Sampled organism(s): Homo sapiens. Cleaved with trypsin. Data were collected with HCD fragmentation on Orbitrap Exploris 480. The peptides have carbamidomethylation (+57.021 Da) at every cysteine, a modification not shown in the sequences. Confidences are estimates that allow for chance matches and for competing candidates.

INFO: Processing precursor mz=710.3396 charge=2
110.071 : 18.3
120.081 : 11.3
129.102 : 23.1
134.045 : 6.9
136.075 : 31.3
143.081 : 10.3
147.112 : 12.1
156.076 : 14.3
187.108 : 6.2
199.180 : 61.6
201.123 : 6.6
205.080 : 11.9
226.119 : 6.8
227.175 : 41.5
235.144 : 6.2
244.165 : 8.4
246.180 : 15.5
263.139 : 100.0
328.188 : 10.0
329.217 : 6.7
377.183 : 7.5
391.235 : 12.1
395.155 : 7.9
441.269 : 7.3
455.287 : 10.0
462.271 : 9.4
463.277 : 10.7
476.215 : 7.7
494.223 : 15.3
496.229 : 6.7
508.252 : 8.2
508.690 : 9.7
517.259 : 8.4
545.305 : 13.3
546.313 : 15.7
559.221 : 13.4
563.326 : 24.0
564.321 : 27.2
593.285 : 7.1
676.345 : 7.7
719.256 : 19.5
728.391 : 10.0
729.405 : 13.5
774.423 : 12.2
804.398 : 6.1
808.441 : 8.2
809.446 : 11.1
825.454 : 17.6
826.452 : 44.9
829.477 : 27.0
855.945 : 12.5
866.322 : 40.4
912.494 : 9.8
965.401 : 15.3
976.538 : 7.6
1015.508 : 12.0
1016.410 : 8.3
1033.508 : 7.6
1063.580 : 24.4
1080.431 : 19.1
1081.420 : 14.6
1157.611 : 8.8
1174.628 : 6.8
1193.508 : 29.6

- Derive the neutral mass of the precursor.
  Take the m/z, subtract 1.00728, multiply what remains by 2, and you get 1418.665 Da.

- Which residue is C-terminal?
  Residue: histidine (H).

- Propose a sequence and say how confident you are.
  LILDVFCGSQMH
Assignment confidence: confident, 99%

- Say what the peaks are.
  y1+ +H at 156.076, y5+ at 559.221, y6+ +C at 719.256, y7+ +F at 866.322, y8+ +V at 965.401, y9+ +D at 1080.431, y10+ +L at 1193.508, b2+ +LI at 227.175, b4+ +LD at 455.287, a2+ at 199.180, internal LDV at 328.188, internal ILDV at 441.269, immonium H at 110.071, immonium F at 120.081

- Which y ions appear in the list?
  y1, y5, y6, y7, y8, y9 and y10.

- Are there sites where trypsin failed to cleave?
  Zero missed sites.

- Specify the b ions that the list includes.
  b2 and b4.